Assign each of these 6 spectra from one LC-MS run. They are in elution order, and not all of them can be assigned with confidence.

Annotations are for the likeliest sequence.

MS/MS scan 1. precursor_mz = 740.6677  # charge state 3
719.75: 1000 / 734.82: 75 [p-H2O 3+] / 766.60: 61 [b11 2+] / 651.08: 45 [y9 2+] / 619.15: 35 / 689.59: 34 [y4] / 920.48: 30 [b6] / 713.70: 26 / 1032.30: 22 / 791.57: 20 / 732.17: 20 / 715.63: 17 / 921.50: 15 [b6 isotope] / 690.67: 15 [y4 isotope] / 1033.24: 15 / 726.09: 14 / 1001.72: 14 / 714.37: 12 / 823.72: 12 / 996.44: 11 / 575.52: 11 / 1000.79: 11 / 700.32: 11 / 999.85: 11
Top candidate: [TMT6plex]-SEESEEPM[Oxidation]ETDQNAK[TMT6plex] + a sodium ion in place of a proton (+21.982 Da) (site open) 35%; [TMT6plex]-SEESEEP[Oxidation]METDQNAK[TMT6plex] with a sodium ion in place of a proton (+21.982 Da) (unlocalised) 5%; something else 60%
Positional isomers that this scan does not fully resolve.

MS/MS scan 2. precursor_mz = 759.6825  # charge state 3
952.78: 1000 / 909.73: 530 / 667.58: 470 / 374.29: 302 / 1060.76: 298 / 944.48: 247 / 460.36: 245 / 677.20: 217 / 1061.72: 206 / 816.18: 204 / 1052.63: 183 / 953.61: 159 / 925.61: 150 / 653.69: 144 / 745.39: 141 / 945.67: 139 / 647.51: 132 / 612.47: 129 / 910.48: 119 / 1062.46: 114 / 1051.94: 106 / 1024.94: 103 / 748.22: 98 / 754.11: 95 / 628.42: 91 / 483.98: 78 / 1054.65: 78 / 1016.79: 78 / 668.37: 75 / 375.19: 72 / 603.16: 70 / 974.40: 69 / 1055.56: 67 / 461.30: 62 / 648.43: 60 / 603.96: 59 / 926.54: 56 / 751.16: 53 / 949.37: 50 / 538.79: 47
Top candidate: not identified

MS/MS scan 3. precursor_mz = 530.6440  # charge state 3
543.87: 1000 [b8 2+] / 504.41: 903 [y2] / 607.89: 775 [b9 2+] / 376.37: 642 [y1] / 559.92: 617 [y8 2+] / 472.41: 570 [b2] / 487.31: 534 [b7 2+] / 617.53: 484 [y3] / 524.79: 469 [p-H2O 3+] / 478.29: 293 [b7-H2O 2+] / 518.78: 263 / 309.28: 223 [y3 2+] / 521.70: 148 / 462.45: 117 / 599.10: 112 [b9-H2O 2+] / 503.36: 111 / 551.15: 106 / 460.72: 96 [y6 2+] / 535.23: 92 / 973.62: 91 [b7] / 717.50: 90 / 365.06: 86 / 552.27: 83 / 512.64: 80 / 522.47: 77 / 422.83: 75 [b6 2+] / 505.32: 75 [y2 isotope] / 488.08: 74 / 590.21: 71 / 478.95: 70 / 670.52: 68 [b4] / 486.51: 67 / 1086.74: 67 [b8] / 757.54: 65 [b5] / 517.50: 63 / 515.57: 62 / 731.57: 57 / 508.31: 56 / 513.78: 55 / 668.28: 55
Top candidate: NK[TMT6plex]PTSSELQK[TMT6plex] 99%
Bonds covered: 7 of 9
Organism: Mus musculus
Stretches of unproven order: N1-K2, P3-T4

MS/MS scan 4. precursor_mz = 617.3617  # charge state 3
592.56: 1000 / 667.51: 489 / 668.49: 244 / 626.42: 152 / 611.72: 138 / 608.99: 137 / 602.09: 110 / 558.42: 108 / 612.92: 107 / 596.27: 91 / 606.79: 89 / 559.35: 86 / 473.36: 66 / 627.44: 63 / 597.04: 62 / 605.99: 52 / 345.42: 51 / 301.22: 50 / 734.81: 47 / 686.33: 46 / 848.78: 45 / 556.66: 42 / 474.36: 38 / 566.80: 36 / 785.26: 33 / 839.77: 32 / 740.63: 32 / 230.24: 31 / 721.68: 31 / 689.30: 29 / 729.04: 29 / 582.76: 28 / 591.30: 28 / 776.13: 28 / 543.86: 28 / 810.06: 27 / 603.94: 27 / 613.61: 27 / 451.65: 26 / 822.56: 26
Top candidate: unidentified

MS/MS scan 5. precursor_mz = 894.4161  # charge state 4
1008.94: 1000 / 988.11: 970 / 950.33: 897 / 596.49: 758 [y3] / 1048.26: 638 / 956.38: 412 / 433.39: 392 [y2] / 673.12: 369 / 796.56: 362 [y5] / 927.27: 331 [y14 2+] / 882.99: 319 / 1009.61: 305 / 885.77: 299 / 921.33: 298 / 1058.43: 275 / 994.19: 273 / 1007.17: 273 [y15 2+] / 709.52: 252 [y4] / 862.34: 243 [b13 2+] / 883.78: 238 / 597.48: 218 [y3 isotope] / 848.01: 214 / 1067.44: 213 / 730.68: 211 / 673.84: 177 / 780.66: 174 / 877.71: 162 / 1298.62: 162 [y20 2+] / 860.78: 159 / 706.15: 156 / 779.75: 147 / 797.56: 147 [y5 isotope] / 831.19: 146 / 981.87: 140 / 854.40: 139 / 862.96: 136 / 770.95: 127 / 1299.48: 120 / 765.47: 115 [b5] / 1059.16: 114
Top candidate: [TMT6plex]-AAFFVTLDEDSHC[Carbamidomethyl]YNPDDETSLSLYGK[TMT6plex] with a sodium ion in place of a proton (+21.982 Da) (unlocalised) 40%; something else 60%

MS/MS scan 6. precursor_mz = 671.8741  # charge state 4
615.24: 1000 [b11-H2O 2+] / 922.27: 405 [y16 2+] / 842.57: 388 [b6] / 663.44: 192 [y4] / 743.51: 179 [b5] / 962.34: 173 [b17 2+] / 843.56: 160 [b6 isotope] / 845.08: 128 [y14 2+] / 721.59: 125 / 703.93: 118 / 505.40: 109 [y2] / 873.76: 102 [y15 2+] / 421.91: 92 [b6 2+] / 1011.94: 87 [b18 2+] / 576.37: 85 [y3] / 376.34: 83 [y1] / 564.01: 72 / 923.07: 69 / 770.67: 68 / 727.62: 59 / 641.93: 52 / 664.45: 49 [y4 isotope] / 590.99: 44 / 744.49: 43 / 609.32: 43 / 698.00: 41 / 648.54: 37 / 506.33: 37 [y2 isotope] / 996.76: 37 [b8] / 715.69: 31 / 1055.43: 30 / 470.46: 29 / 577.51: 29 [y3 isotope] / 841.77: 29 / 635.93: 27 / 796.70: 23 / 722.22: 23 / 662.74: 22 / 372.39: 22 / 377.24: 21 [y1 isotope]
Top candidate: [TMT6plex]-VSVLDVPGPPGPIEISNVSAEK[TMT6plex], carrying a sodium ion in place of a proton (+21.982 Da) at an undetermined site 40%; something else 60%

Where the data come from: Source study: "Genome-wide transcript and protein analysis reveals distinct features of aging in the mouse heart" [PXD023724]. In terms of species, the sample is from Mus musculus. Cross-sectional aging study of hearts from genetically diverse Diversity Outbred mice at 6, 12 and 18 months of age, combining transcriptome and TMT proteome data to find age-related changes and genetic loci modulating them. Ten mice of mixed age and sex were labelled per TMT 10-plex batch, and each batch was fractionated. The sample: strain: Diversity Outbred; material: heart; mixed in run: 10 mice of ages 6, 12 and 18 months, both sexes. The digestion used trypsin. Data were collected with CID fragmentation on Orbitrap Fusion. The fragment scans are low resolution (about ±0.5 m/z).